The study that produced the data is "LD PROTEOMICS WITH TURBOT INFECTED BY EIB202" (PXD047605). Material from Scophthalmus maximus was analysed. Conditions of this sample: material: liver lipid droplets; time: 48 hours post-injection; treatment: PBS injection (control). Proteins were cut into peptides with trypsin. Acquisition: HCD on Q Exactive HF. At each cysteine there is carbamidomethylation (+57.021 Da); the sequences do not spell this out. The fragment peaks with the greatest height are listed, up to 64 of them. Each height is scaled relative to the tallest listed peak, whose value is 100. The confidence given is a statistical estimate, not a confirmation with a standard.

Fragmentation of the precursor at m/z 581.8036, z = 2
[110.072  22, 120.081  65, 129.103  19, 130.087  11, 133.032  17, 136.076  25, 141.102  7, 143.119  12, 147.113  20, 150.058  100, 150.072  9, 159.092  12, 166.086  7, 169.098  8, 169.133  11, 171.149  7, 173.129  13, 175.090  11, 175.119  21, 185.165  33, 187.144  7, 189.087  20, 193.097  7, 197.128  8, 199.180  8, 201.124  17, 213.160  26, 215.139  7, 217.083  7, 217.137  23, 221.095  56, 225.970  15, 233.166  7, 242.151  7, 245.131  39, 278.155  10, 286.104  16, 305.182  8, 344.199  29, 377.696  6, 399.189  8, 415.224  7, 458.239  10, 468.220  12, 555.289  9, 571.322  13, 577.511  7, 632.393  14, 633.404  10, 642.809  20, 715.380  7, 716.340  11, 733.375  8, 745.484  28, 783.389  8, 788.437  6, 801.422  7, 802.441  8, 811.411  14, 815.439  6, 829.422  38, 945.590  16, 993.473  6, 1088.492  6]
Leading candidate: MLVLGGGSGGIAM - confident, 99%
Molecular formula: C49H87N13O15S2
Precursor error: +3.5 ppm
Intensity explained: 32%
Bond coverage: 7 of 12
Observed mass: 1161.593 Da
Peptide ends: one end was not made by the enzyme
Residues the ladder does not order: M1-L2, L4-G6, G7-S8
Ion assignments:
150.058,y1
221.095,y2
245.131,b2
829.422,b10
344.199,b3
217.137,a2
811.411,b10-H2O
571.322,b6
801.422,a10
715.380,b8
242.151,int(GIA)